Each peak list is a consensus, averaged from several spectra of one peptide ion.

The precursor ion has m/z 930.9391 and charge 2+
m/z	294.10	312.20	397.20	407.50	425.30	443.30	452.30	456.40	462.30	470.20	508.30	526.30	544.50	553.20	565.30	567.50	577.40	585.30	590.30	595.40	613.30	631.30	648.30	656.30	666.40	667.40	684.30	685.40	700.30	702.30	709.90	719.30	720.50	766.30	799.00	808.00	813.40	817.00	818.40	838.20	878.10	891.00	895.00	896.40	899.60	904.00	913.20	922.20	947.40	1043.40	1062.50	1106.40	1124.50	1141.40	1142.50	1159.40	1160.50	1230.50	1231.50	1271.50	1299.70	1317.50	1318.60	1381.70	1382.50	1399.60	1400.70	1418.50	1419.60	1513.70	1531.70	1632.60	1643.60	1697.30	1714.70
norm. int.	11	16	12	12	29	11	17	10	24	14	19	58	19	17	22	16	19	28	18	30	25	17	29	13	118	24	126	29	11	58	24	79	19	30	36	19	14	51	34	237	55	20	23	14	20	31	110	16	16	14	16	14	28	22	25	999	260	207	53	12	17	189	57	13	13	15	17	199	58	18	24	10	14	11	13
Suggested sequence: EVTITSAPDEVEQDEAK (confidence 99%)
Modifications: none | Calculated mass: 1859.8636 Da | Backbone bonds with an ion: 10 of 16 | Source protein: Protein transport protein sec31 (sec31, O13637) | Order not shown by the fragments: E1-V2, P8-E10, D14-K17
Interpreted peaks: 1159.40 -> y_10, 1160.50 -> y_10 isotope, 1230.50 -> y_11, 1418.50 -> y_13, 1317.50 -> y_12, 684.30 -> b_7-H2O, 719.30 -> y_6, 526.30 -> b_5-H2O, 1419.60 -> y_13 isotope, 702.30 -> b_7, 1318.60 -> y_12 isotope, 1231.50 -> y_11 isotope, 817.00 -> y_15++, 818.40 -> y_7, 766.30 -> y_14++, 685.40 -> b_7-H2O isotope, 425.30 -> b_4-H2O, 1124.50 -> b_11-H2O, 1142.50 -> b_11, 613.30 -> b_6-H2O, 1531.70 -> y_14, 462.30 -> y_4, 709.90 -> y_13++, 1141.40 -> y_10-H2O, 1399.60 -> b_13, 1043.40 -> b_10, 1271.50 -> b_12

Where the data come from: The sample analysed here came from Schizosaccharomyces pombe. Fragment ions were generated by CID. Fragment m/z values are accurate only to about 0.5.